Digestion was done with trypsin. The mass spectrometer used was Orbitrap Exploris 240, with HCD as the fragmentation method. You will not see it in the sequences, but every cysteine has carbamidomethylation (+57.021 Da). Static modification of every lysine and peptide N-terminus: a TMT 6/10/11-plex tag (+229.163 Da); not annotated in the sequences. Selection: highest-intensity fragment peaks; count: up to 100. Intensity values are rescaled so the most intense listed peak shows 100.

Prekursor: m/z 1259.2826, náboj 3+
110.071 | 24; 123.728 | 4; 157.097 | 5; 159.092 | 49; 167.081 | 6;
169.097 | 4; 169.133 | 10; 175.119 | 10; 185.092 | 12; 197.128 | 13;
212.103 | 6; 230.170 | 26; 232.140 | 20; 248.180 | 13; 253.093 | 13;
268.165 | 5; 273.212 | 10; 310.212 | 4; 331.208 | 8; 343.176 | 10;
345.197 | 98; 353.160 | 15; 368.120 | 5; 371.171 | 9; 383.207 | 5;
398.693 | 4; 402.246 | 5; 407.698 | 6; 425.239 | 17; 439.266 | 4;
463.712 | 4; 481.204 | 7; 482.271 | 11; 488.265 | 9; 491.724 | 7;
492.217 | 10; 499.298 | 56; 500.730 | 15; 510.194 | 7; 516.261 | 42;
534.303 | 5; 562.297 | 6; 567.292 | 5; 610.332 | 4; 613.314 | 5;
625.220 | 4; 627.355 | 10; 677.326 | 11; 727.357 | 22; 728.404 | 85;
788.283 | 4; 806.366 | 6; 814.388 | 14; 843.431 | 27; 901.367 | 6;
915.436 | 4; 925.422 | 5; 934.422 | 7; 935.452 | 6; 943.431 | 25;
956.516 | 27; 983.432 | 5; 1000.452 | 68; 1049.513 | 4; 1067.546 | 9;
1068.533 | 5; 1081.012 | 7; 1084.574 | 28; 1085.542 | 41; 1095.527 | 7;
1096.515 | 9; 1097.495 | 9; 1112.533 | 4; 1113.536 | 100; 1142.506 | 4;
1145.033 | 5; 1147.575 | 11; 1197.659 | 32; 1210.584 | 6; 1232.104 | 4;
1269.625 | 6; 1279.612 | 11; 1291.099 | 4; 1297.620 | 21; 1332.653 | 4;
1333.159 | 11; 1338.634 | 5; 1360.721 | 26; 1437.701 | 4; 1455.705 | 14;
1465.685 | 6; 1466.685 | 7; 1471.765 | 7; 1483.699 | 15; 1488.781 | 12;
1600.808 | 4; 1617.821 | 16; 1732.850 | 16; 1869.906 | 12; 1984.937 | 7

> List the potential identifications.
NGNPNSEGLPSWPVLDHDEQYLQLDTQPAVGR (very strong, 99%)

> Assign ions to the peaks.
* 110.071 = immonium H
* 159.092 = immonium W
* 175.119 = y1
* 230.170 = intact tag
* 232.140 = y2
* 268.165 = internal GLP
* 310.212 = internal PVL
* 331.208 = y3
* 353.160 = internal PSW-H2O
* 368.120 = internal DHD
* 371.171 = internal PSW
* 383.207 = internal WPV
* 402.246 = y4
* 425.239 = internal PVLD
* 481.204 = internal LDHD
* 482.271 = y5-NH3
* 499.298 = y5
* 510.194 = internal HDEQ
* 562.297 = internal PVLDH
* 567.292 = internal PSWPV
* 610.332 = y6-NH3
* 627.355 = y6
* 677.326 = internal PVLDHD
* 728.404 = y7
* 843.431 = y8
* 925.422 = b7-NH3
* 935.452 = y16 2+
* 956.516 = y9
* 1049.513 = y18 2+
* 1067.546 = y10-NH3
* 1084.574 = y10
* 1095.527 = b9-NH3
* 1147.575 = y20 2+
* 1197.659 = y11
* 1232.104 = y21-NH3 2+
* 1279.612 = b11-NH3
* 1332.653 = y23 2+
* 1333.159 = y23 2+ 13C
* 1360.721 = y12
* 1465.685 = b12-NH3
* 1466.685 = b12-NH3 13C
* 1471.765 = y13-NH3
* 1488.781 = y13
* 1600.808 = y14-NH3
* 1617.821 = y14
* 1732.850 = y15
* 1869.906 = y16
* 1984.937 = y17

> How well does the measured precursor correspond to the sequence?
Compared with the calculated m/z (1259.2886), the error amounts to -4.8 ppm.

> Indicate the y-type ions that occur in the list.
y1, y2, y3, y4, y5, y6, y7, y8, y9, y10, y11, y12, y13, y14, y15, y16, y17, y18, y20 and y23.

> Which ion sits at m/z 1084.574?
It is y10 at m/z 1084.574: the last 10 residues (QLDTQPAVGR), charge 1+.

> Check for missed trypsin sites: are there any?
None.